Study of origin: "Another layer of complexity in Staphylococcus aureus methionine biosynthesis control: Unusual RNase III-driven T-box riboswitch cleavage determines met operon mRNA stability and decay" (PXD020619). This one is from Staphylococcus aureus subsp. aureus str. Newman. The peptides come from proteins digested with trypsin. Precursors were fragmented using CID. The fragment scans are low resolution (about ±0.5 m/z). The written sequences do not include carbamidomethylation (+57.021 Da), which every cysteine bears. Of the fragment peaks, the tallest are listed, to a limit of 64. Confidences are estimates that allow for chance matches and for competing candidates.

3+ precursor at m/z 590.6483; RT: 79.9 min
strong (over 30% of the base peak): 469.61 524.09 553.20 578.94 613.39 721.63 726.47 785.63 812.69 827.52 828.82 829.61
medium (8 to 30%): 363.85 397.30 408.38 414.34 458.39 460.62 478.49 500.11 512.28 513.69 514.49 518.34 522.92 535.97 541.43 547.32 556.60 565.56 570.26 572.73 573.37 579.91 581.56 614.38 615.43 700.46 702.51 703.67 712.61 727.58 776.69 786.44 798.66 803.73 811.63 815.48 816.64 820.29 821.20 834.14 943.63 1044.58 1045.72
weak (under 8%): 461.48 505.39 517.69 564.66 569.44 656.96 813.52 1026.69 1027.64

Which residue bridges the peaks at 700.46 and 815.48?
The two peaks differ by 115.02; this matches aspartate (D), residue mass 115.03.

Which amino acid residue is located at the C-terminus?
Lysine, symbol K.

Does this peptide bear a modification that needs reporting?
The answer is no.

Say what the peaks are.
mz,ion
613.39,y5
726.47,y6
785.63,y13++
828.82,y14++
553.20,y14+++
524.09,y13+++
827.52,y7
812.69,b14++
721.63,y12++
614.38,y5 isotope
815.48,b7
512.28,y4
727.58,y6 isotope
700.46,b6
458.39,b4
522.92,b9++
535.97,y9++
363.85,y6++
816.64,b7 isotope
478.49,y8++
397.30,y3
414.34,y7++
1044.58,b9
408.38,b7++
1026.69,b9-H2O
569.44,b5-H2O
656.96,y11++

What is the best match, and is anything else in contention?
1) ISKEELDQTLTDLHK - 0.99

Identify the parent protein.
5-methyltetrahydropteroyltriglutamate--homocysteine methyltransferase (metE, A6QE38), residues 32 to 46.